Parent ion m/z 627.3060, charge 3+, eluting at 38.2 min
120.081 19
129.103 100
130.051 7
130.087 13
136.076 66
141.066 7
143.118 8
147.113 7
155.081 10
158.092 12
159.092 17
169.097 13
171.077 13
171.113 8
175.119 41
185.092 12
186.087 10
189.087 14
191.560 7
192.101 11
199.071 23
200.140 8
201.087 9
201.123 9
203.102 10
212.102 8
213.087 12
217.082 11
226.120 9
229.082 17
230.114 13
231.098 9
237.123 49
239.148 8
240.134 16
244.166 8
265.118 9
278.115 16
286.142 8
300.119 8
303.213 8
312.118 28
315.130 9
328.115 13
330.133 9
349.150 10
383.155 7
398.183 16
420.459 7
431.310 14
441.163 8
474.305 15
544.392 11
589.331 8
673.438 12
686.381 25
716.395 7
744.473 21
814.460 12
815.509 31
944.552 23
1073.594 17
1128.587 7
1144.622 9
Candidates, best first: {"(ac)-ADTEYNAEEAAEIKKR": "almost certain"}
PTMs: acetylation on the N-terminus; Elemental formula: C79H126N22O31; Precursor mass error: +0.1 ppm; Share of listed intensity explained: 36%; Backbone bonds with an ion: 12 of 15; Neutral mass: 1878.896 Da
Annotation: 136.076 -> immonium Y, 158.092 -> y(1)-NH3, 175.119 -> y(1), 201.087 -> a(2), 229.082 -> b(2), 303.213 -> y(2), 312.118 -> b(3)-H2O, 315.130 -> internal-NAE, 330.133 -> b(3), 349.150 -> internal-YNA, 431.310 -> y(3), 441.163 -> b(4)-H2O, 544.392 -> y(4), 673.438 -> y(5), 744.473 -> y(6), 815.509 -> y(7), 944.552 -> y(8), 1073.594 -> y(9), 1144.622 -> y(10)

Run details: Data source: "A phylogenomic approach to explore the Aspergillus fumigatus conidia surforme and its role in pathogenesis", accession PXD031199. Conditions of this sample: material: conidial surface peptides (trypsin shaving); medium: potato dextrose agar. Cleavage enzyme: trypsin. Instrument of acquisition: Q Exactive HF.